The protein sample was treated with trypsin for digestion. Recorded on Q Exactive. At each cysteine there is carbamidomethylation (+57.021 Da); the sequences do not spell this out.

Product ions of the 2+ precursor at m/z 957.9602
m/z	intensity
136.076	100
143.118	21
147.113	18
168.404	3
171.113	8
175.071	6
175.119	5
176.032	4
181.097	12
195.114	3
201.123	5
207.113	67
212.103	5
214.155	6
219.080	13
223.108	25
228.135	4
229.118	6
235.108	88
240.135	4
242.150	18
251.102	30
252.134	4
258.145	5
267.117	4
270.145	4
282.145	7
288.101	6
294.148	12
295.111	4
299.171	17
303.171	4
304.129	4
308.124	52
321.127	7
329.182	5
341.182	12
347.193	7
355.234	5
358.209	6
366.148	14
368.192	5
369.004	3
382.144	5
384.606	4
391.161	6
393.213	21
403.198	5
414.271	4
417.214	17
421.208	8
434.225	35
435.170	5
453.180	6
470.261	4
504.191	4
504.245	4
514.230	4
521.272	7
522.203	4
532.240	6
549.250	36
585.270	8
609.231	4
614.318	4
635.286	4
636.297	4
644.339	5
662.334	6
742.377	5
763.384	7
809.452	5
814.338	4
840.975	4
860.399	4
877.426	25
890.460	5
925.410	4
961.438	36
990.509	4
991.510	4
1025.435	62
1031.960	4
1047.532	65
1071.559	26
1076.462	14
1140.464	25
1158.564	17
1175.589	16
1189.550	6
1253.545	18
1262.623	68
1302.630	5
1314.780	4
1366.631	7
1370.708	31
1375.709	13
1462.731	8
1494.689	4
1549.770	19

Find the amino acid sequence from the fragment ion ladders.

The 2+ precursor ion, m/z 957.9602, has neutral mass 1913.906 Da.

y series, read from the C-terminus, starting from water plus a proton (19.018):
y1 147.113: +128.095 = K
y3 347.193: +200.080 = tentatively A + E, order unknown
y4 434.225: +87.032 = S
y5 549.250: +115.025 = D
y6 662.334: +113.084 = L/I
y7 763.384: +101.050 = T
y8 877.426: +114.042 = N
y9 990.509: +113.083 = L/I
y10 1047.532: +57.023 = G
y11 1175.589: +128.057 = Q
y12 1262.623: +87.034 = S
y13 1375.709: +113.086 = L/I
y14 1462.731: +87.022 = S
y15 1549.770: +87.039 = S
From the last y ion up to MH+: 365.14 = a gap of unknown composition

b ions: N-terminus first, starting mass one proton (1.007):
b2 235.108: +234.101 = tentatively A + Y, or F + S, or H + P, order unknown
b3 366.148: +131.040 = M
b4 453.180: +87.032 = S
b ion 925.410: +472.230 = a gap of unknown composition

What the steps support is [gap 234.101]MSSLSQGLNTLDS[gap 200.080]K; they leave the rest open. Mass does not tell L from I, so L stands for either.

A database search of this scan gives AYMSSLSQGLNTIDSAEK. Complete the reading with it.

234.101 = AY (calculated 234.100)
200.080 = AE (calculated 200.080)
Calculated mass 1913.904 Da; observed 1913.906 Da.

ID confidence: very strong
Fragment annotation:
ion	m/z
imm. Y	136.076
int(GL-CO)	143.118
y_1	147.113
int(GL)	171.113
int(SS)	175.071
int(SL)	201.123
a_2	207.113
int(MS)	219.080
int(LN)	228.135
int(ID)	229.118
b_2	235.108
y_2-H2O	258.145
int(YM-CO)	267.117
int(YM)	295.111
int(QGL)	299.171
y_3-H2O	329.182
y_3	347.193
b_3	366.148
int(YMS)	382.144
y_4	434.225
b_4-H2O	435.170
b_4	453.180
b_5-H2O	522.203
y_5	549.250
b_6-H2O	635.286
y_6	662.334
y_7	763.384
y_8-NH3	860.399
y_8	877.426
b_9	925.410
y_9	990.509
y_9 iso1	991.510
y_10	1047.532
y_11-NH3	1158.564
y_11	1175.589
y_12	1262.623
y_13	1375.709
y_14	1462.731
y_15	1549.770